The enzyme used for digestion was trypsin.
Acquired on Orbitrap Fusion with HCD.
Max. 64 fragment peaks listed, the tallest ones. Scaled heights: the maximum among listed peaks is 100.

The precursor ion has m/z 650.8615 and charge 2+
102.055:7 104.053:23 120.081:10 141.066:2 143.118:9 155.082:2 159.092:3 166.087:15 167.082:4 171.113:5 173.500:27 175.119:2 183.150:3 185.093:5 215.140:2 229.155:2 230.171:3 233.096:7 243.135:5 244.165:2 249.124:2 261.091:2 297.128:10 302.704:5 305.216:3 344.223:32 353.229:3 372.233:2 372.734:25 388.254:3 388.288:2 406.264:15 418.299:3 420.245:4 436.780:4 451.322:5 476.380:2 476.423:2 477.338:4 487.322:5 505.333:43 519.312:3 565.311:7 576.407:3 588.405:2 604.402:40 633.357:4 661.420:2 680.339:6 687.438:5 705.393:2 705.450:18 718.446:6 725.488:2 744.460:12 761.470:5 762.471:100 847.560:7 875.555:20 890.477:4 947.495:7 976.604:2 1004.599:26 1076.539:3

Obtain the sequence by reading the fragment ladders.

Taking the precursor at m/z 650.8615 with its charge of 2+, we get a neutral mass of 1299.708 Da.

Series: b; read from: N-terminus; start: a proton (1.007):
b1 406.264: +405.257 = T with the terminal +304.21
b2 505.333: +99.069 = V
b3 604.402: +99.069 = V
b4 705.450: +101.048 = T
b5 762.471: +57.021 = G
b6 875.555: +113.084 = L/I
b7 1004.599: +129.044 = E
End of the b ladder to MH+ - H2O: 278.11 = a gap that may be D + Y, or F + M (this step gives no order)

Partial sequence: [TMTpro]-TVVTGLE{278.11}. Mass does not tell L from I, so L stands for either.

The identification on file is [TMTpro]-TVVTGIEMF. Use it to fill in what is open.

278.11 Da is MF, whose residues add up to 278.109.
Peptide mass: 1299.707 Da (calculated).

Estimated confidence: 0.99
Ions assigned: y1 +F (166.087) | y2 +M (297.128) | b1 +[TMTpro]-T (406.264) | b2 +V (505.333) | b3 +V (604.402) | b4 +T (705.450) | b5 +G (762.471) | b6 +I (875.555) | b7 +E (1004.599) | b2-H2O (487.322) | b4-H2O (687.438) | b5-H2O (744.460) | a2 (477.338) | a3 (576.407) | a6 (847.560) | a7 (976.604) | int. GI-CO (143.118) | int. GI (171.113) | int. IE-CO (215.140) | int. EM-CO (233.096) | int. IE (243.135) | int. EM (261.091) | imm. E (102.055) | imm. M (104.053) | imm. F (120.081) | whole tag (305.216)